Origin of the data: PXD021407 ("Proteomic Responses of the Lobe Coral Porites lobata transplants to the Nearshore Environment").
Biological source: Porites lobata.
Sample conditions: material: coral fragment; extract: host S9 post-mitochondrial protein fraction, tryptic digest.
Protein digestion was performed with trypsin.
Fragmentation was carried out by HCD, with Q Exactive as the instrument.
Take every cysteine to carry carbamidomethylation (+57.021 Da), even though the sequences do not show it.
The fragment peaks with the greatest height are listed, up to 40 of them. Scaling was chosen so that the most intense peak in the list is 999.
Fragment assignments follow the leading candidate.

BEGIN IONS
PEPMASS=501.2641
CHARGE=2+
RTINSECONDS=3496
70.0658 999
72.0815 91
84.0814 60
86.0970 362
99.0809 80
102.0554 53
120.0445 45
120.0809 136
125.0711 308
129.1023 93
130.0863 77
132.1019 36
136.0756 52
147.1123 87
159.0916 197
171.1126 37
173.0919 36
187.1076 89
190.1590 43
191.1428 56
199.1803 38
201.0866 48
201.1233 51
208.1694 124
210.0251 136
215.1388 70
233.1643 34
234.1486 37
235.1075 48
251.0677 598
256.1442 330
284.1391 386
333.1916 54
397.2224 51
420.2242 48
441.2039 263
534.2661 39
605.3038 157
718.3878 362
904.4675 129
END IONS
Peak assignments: 70.0658 (imm(P)), 84.0814 (imm(K-NH3)), 86.0970 (imm(L/I)), 129.1023 (y1-H2O), 130.0863 (y1-NH3), 147.1123 (y1), 159.0916 (imm(W)), 256.1442 (a2), 284.1391 (b2), 333.1916 (y2), 397.2224 (b3), 420.2242 (y3), 534.2661 (y4), 605.3038 (y5), 718.3878 (y6), 904.4675 (y7)
Match: PWLANSWK [99%]
Mods: none; Molecular formula: C49H68N12O11; Theoretical neutral mass: 1000.5131 Da; Precursor error: +0.6 ppm; Cleavages seen: 7 of 7; Source protein: MACPF domain-containing protein (PLOB_00043213, A0ABN8PJ68); Organism: Porites lobata; Precursor neutral mass: 1000.514 Da; Residues whose order the peaks leave open: none